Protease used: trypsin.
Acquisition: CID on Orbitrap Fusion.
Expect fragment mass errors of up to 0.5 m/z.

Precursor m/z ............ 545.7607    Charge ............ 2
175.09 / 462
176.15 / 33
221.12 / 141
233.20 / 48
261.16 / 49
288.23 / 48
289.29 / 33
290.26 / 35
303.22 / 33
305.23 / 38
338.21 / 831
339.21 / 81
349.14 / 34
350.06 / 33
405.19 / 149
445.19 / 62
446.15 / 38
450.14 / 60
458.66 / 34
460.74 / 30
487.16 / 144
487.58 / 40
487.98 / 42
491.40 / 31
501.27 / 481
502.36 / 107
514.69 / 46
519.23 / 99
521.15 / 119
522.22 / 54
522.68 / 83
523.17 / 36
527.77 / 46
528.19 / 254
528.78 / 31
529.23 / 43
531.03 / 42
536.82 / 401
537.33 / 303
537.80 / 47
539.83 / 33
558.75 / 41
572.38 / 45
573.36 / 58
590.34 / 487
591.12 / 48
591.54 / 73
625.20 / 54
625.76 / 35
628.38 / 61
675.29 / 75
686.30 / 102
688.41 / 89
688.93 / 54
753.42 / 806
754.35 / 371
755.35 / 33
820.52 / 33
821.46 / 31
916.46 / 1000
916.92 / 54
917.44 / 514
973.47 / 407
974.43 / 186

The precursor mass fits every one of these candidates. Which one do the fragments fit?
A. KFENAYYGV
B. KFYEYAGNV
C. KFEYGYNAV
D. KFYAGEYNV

A

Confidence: confident
Labelled peaks:
* 175.09 = y2
* 338.21 = y3
* 501.27 = y4
* 686.30 = y6
* 405.19 = b3
* 519.23 = b4
* 590.34 = b5
* 753.42 = b6
* 916.46 = b7
* 973.47 = b8
* 487.16 = b8^2
* 573.36 = b5-17
* 536.82 = prec-18^2
* 502.36 = y4 13C
* 754.35 = b6 13C
* 974.43 = b8 13C